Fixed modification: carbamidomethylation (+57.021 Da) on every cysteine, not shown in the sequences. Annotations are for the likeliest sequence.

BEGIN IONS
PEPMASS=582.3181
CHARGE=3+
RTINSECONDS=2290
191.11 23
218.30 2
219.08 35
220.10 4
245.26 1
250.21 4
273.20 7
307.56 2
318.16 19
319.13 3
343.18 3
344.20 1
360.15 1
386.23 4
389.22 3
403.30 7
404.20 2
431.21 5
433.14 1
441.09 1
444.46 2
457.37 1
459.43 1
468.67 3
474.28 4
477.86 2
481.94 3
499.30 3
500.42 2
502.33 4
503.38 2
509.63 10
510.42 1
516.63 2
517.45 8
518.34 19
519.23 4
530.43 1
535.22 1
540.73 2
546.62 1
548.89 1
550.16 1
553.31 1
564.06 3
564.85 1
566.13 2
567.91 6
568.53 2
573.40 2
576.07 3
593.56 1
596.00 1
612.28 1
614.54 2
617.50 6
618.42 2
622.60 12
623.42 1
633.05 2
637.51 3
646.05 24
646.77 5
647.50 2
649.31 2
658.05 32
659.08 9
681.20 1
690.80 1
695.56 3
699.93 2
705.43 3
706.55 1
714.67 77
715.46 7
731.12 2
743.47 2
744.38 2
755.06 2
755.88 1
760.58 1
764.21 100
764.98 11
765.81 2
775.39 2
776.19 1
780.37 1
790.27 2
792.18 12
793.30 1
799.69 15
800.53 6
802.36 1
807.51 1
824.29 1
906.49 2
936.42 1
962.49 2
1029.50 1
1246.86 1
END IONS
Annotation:
| m/z | ion |
|---|---|
| 191.11 | a2+ |
| 219.08 | b2+ |
| 250.21 | y4++ |
| 318.16 | b3+ |
| 343.18 | y3+ |
| 431.21 | b4+ |
| 499.30 | y4+ |
| 502.33 | b5+ |
| 503.38 | b5+ M+1 |
| 509.63 | y13+++ |
| 622.60 | y10++ |
| 658.05 | y11++ |
| 714.67 | y12++ |
| 764.21 | y13++ |
| 799.69 | y14++ |
What it could be:
* FAVLAYHSLEDRPVK, 99%
Molecular formula: C81H125N21O22; Monoisotopic mass: 1743.9308 Da; Precursor error: +1.0 ppm; Cleavages seen: 7 of 14; From protein: Ribosomal RNA small subunit methyltransferase H (rsmH, U1GD88); Location: 310-324; Organism: Cutibacterium granulosum; Measured neutral mass: 1743.932 Da; Order not fixed by the main ion series: Y6-D11, P13-K15

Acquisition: The sample was prepared from Cutibacterium granulosum DSM 20700. The proteins had been digested by trypsin. The spectra come from Orbitrap Fusion Lumos, and fragmentation was by CID. The fragment scans are low resolution (about ±0.5 m/z).